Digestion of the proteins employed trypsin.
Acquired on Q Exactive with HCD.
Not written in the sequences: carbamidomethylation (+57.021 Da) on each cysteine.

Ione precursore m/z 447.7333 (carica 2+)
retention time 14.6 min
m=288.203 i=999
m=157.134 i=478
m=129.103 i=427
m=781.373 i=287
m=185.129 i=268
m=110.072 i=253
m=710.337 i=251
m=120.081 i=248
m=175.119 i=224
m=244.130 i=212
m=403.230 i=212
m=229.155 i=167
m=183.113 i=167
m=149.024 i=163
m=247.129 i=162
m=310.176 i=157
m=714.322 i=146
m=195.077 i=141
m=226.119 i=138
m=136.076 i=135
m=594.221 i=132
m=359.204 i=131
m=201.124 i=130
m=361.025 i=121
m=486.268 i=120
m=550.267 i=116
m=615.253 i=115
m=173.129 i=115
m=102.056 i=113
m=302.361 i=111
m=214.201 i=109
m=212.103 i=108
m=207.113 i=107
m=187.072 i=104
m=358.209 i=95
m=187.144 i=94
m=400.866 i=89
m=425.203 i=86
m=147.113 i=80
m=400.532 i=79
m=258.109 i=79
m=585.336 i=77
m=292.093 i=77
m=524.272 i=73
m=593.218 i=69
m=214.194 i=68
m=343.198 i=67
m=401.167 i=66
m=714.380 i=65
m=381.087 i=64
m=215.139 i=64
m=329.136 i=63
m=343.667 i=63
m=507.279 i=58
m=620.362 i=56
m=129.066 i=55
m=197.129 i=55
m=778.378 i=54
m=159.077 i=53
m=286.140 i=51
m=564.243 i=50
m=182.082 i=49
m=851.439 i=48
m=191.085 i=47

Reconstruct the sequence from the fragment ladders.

With m/z 447.7333 and charge 2+, the precursor has a neutral mass of 893.452 Da.

y ladder, starting at 19.018 for water plus a proton, read from the C-terminus:
y1 182.082: +163.064 = Y
y2 310.176: +128.094 = K
y3 425.203: +115.027 = D
y4 524.272: +99.069 = V
y ion 710.337: +186.065 = possibly W, or A + D, or E + G
y ion 781.373: +71.036 = A
Going from the last y ion to the whole peptide (MH+): 113.09 = L/I

Together the steps give LA[gap 186.065]VDKY, with each open stretch written as its mass. Leu and Ile weigh the same, so both are written L.

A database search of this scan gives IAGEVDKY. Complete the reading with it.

186.065 Da is GE, whose residues add up to 186.064.
Calculated mass 893.449 Da; observed 893.452 Da.

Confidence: 99%
Matched peaks:
* 102.056 = imm(E)
* 136.076 = imm(Y)
* 157.134 = a2+
* 182.082 = y1+
* 185.129 = b2+
* 258.109 = internal AGE
* 286.140 = internal GEV
* 310.176 = y2+
* 343.198 = internal VDK
* 401.167 = internal GEVD
* 425.203 = y3+
* 524.272 = y4+
* 710.337 = y6+
* 781.373 = y7+